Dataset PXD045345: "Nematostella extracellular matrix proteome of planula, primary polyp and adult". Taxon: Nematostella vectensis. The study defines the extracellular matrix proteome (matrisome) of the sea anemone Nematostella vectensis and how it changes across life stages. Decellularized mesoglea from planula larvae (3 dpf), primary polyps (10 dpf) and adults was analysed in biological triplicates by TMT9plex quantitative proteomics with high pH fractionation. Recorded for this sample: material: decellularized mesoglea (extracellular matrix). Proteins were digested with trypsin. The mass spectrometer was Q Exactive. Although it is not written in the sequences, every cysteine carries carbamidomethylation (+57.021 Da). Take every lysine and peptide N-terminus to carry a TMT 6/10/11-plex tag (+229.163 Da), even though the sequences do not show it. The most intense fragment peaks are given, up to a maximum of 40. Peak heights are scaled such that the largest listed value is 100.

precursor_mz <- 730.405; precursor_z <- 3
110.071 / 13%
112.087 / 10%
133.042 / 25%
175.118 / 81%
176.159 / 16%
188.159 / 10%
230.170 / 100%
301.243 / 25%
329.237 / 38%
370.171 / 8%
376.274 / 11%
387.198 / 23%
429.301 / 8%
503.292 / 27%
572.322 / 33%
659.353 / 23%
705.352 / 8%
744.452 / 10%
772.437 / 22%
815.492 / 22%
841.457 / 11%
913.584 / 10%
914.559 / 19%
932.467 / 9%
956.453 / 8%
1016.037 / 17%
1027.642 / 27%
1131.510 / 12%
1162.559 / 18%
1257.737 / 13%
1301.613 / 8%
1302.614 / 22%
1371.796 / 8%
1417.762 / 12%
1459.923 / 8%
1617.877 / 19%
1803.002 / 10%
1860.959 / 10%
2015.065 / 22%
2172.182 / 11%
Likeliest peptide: VQDSLCTEIVAKPDR
Estimated confidence: 99%
Also possible: none in contention
Modified residues: only the fixed ones | Monoisotopic mass: 2188.1927 Da | Matched intensity: 75% | Neutral mass: 2188.193 Da
Explained peaks: R-17 immonium at 112.087 | C(cam) immonium at 133.042 | y1 at 175.118 | whole tag at 230.170 | a1 at 301.243 | b1 at 329.237 | y3-17 at 370.171 | y3 at 387.198 | a2 at 429.301 | b3 at 572.322 | b4 at 659.353 | y4 at 744.452 | b5 at 772.437 | y5 at 815.492 | y6 at 914.559 | b6 at 932.467 | y7 at 1027.642 | b8 at 1162.559 | y9 at 1257.737 | y10 at 1417.762 | y12 at 1617.877 | b12 at 1803.002 | y14 at 1860.959 | b14 at 2015.065